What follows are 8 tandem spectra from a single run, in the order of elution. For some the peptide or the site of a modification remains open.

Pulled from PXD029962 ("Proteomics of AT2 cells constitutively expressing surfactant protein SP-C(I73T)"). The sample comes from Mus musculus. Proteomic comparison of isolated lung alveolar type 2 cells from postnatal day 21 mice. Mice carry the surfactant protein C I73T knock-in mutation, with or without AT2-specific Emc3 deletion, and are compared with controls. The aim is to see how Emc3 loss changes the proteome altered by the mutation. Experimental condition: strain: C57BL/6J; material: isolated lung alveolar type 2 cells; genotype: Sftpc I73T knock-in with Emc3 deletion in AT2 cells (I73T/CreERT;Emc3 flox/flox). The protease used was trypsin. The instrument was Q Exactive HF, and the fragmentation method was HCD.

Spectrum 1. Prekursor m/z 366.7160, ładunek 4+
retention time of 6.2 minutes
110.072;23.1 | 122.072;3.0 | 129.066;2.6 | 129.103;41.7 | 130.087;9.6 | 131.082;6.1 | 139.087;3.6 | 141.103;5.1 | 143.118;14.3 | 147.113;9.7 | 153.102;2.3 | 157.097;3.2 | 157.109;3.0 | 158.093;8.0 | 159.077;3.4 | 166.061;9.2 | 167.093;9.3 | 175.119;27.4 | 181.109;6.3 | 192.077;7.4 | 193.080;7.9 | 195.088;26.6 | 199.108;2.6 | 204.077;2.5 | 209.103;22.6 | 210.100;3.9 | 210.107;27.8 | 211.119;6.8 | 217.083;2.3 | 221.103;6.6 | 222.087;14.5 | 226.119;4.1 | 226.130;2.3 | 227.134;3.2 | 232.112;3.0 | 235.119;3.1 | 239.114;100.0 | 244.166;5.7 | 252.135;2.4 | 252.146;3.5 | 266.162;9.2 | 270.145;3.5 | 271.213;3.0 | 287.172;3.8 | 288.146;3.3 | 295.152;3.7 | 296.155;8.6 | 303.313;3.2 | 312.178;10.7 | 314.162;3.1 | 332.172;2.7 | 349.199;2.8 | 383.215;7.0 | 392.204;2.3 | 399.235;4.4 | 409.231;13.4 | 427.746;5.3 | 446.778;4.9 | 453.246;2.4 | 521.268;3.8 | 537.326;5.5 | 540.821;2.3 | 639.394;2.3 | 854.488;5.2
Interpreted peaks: 110.07 H immonium; 157.11 y1-H2O; 158.09 y1-NH3; 175.12 y1; 199.11 b2-NH3; 270.15 b3-NH3; 287.17 b3; 295.15 y2-NH3; 312.18 y2; 392.20 y3-NH3; 409.23 y3; 446.78 y8^2; 453.25 b5-H2O; 537.33 y4; 540.82 y10^2
Candidates:
* KSAPSTGGVK(me)KPHR (80%)

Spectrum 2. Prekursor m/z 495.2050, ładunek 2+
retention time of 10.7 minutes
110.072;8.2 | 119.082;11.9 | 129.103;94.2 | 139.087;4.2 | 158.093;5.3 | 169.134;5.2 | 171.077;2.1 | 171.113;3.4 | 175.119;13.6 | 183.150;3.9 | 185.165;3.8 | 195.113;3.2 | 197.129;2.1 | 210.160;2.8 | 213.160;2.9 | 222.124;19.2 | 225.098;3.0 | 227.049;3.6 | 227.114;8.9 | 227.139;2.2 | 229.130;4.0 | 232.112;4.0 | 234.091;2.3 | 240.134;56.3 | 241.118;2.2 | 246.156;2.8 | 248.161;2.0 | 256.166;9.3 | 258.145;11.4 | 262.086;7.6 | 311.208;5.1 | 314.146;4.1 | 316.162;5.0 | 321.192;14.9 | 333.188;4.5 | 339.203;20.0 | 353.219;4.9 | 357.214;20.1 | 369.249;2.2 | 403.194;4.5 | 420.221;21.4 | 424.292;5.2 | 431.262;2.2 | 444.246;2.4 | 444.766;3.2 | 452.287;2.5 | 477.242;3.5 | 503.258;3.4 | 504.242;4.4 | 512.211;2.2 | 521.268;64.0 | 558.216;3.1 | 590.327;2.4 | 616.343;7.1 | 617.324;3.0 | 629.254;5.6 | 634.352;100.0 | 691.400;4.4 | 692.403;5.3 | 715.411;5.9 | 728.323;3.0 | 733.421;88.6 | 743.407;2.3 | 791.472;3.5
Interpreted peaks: 110.07 H immonium; 227.11 y2; 234.09 a2; 262.09 b2; 314.15 y3; 558.22 y5; 629.25 y6; 728.32 y7
Candidates:
* TC(cam)VADESHA (65%)

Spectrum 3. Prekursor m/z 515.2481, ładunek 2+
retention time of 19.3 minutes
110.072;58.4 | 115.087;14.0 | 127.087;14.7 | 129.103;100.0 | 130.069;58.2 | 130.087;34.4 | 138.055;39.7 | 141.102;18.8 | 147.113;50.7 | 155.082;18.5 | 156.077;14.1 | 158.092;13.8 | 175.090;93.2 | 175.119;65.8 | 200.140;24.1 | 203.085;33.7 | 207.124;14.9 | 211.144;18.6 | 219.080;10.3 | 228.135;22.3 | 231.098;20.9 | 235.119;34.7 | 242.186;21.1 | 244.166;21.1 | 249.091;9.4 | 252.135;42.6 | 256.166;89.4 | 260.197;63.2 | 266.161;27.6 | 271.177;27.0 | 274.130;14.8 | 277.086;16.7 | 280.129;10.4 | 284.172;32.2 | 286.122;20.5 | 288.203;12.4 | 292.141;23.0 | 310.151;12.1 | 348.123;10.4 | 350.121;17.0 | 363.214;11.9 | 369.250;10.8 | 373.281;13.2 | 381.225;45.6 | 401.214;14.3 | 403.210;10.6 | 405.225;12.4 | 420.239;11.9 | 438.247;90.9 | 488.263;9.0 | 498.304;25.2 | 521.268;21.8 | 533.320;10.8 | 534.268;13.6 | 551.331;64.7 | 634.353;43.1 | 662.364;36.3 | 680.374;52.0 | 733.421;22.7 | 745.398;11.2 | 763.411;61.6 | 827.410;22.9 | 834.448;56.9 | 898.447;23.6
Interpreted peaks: 110.07 H immonium; 129.10 y1-H2O; 130.09 y1-NH3; 147.11 y1; 175.09 a2; 203.09 b2; 266.16 y2-H2O; 284.17 y2; 286.12 b3-CH4SO; 292.14 internal GPH; 348.12 internal AM(ox)E; 350.12 b3; 363.21 y3-H2O; 381.23 y3; 405.23 internal LGPH; 420.24 y4-H2O; 438.25 y4; 551.33 y5; 662.36 y6-H2O; 680.37 y6; 763.41 y7-CH4SO; 827.41 y7; 834.45 y8-CH4SO; 898.45 y8
Candidates:
* MAM(ox)ELGPHK (98%)

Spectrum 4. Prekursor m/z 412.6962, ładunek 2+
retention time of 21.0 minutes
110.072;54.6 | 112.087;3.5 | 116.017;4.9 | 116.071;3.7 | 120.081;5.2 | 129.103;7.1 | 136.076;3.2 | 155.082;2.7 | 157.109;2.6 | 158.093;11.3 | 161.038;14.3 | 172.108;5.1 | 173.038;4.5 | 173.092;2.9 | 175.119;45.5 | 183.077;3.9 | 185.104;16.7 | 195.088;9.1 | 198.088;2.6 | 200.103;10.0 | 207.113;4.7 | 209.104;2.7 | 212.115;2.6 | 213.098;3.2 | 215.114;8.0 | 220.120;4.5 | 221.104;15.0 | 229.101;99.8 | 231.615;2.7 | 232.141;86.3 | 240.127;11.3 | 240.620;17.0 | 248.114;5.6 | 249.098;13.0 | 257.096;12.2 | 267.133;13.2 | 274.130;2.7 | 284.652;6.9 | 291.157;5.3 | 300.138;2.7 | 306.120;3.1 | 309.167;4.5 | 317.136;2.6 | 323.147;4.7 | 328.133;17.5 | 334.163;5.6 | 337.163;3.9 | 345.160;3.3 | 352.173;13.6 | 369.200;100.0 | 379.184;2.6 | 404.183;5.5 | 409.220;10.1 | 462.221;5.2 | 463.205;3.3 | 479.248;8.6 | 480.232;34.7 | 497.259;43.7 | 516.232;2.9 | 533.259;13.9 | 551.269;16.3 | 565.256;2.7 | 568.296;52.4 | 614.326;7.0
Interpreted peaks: 110.07 H immonium; 112.09 R-NH3 immonium; 116.02 a1; 157.11 y1-H2O; 158.09 y1-NH3; 172.11 internal AQ-CO; 175.12 y1; 195.09 internal HG; 200.10 internal AQ; 215.11 y2-NH3; 229.10 a2; 232.14 y2; 240.62 y4-NH3^2; 257.10 b2; 284.65 y5^2; 300.14 a3; 323.15 internal QHG; 328.13 b3; 337.16 internal AQH; 352.17 y3-NH3; 369.20 y3; 404.18 precursor-NH3^2; 479.25 y4-H2O; 480.23 y4-NH3; 497.26 y4; 551.27 y5-NH3; 568.30 y5
Candidates:
* C(pyrocam)LAQHGR (75%)

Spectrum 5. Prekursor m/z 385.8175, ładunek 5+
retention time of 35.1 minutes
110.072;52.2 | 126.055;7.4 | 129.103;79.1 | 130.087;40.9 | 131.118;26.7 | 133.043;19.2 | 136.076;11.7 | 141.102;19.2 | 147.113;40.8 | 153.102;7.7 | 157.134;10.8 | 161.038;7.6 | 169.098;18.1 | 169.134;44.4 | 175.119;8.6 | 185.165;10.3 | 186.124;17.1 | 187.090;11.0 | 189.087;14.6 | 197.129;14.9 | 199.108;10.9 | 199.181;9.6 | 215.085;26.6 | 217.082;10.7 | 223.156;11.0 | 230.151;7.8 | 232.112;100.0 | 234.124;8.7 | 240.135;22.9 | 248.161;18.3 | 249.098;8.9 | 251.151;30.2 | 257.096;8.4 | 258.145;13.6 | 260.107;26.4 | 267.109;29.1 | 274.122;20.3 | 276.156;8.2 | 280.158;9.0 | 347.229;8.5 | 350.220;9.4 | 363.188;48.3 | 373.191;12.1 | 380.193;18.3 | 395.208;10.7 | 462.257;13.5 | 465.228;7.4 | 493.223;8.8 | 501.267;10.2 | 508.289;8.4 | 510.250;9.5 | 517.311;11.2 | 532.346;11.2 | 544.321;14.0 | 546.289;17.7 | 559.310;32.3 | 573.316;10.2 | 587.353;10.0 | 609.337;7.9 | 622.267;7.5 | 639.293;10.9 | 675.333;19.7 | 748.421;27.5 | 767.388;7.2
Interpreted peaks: 110.07 H immonium; 129.10 y1-H2O; 130.09 y1-NH3; 133.04 C(cam) immonium; 147.11 y1; 230.15 y2-H2O; 248.16 y2; 274.12 b2; 347.23 y3; 350.22 internal VLH; 373.19 b3; 380.19 internal LHE; 395.21 internal HEK; 501.27 internal VSEK(cam); 508.29 internal LHEK; 510.25 internal C(cam)VLH; 532.35 y4; 748.42 y6
Candidates:
* LC(cam)VLHEKTPVSEK(cam)VTK (75%)

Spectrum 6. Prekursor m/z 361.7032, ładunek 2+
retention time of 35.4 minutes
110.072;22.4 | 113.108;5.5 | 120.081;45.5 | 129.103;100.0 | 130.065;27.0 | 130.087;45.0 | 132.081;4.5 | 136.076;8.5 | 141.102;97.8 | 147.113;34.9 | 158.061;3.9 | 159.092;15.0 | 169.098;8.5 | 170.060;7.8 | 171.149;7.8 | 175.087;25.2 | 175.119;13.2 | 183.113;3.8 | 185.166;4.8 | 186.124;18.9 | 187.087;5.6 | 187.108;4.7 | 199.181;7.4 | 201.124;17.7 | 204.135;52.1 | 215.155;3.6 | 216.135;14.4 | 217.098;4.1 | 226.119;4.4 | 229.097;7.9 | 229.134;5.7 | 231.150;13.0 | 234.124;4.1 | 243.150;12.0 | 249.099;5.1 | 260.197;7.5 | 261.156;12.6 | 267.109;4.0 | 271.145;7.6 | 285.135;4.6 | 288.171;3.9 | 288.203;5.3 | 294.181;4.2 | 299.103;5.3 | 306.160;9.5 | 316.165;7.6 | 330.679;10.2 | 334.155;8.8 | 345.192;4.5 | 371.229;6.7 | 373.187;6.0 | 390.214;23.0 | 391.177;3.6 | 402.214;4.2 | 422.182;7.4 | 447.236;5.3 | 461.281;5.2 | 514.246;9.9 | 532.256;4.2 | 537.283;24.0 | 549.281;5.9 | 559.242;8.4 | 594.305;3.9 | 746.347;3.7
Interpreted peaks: 120.08 F immonium; 175.12 y1; 316.17 b3-NH3; 373.19 b4-NH3; 390.21 b4; 447.24 y5; 594.31 y6
Candidates:
* KFGGTGR (65%)
* TVM(ox)IGGK via the M+1 peak (10%)
More than one peptide fits the precursor and some of the fragments.

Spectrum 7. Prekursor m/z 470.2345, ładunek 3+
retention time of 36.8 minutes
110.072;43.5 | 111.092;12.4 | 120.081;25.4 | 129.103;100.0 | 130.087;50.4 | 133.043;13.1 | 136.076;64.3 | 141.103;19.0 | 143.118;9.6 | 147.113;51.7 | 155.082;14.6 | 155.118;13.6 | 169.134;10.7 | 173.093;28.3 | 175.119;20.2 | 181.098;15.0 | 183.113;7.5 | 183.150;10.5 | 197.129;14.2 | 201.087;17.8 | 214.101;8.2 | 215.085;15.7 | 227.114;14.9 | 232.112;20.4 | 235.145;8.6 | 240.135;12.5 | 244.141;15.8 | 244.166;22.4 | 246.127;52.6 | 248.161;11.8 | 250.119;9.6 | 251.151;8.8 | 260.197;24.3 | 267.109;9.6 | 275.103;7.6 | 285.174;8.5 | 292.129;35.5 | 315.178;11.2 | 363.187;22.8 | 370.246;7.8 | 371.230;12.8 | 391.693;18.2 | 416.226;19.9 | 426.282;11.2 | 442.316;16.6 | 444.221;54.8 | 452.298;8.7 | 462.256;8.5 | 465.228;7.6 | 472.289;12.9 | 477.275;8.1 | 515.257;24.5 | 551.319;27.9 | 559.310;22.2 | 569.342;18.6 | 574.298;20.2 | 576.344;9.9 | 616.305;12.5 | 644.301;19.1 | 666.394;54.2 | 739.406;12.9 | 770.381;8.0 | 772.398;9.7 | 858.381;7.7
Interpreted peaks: 129.10 y1-H2O; 130.09 y1-NH3; 136.08 Y immonium; 147.11 y1; 214.10 b4-NH3^2; 227.11 b2-NH3; 244.14 b2; 260.20 y2; 315.18 b3; 370.25 y3-H2O; 371.23 y3-NH3; 416.23 a4; 444.22 b4; 515.26 b5; 551.32 y4; 616.31 a6; 644.30 b6; 858.38 b8
Candidates:
* SRAEAET(-h2o)MYQIK (85%)

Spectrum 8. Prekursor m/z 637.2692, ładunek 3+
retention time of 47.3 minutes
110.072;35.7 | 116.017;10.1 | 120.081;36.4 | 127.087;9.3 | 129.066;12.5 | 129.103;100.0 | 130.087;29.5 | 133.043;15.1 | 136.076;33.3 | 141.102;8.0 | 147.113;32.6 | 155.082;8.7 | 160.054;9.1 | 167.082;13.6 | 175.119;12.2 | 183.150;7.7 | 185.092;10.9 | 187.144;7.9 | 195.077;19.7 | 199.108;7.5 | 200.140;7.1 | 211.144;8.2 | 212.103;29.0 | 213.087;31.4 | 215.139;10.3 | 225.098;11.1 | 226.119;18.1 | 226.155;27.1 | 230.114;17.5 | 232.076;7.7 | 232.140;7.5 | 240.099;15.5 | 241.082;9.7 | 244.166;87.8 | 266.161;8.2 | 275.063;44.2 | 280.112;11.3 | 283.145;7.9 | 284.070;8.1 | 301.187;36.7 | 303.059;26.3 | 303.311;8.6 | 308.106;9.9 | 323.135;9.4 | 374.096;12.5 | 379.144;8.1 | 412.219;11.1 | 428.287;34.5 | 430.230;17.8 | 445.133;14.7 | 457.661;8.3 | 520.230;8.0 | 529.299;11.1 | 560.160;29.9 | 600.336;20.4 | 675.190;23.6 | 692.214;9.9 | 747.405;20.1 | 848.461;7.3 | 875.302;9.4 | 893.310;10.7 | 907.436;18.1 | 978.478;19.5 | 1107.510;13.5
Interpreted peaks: 120.08 F immonium; 127.09 internal GP-CO; 129.10 y1-H2O; 130.09 y1-NH3; 133.04 a1; 147.11 y1; 155.08 internal GP; 226.16 y2-H2O; 232.08 internal C(cam)A; 240.10 internal AAD(-h2o); 244.17 y2; 280.11 internal C(cam)F-CO; 301.19 y3; 303.06 b2-H2O; 308.11 internal C(cam)F; 374.10 b3-H2O; 379.14 internal AC(cam)F; 412.22 y4-H2O; 430.23 y4; 445.13 b4-H2O; 457.66 b8-H2O^2; 529.30 y5; 560.16 b5; 600.34 y6; 675.19 b6; 747.41 y7; 907.44 y8; 978.48 y9; 1107.51 y10
Candidates:
* C(cam)C(cam)AAD(-h2o)DKEAC(cam)FAVEGPK (50%)
* C(cam)C(cam)AADD(-h2o)KEAC(cam)FAVEGPK (15%)
Too few site-determining ions to place the modification firmly.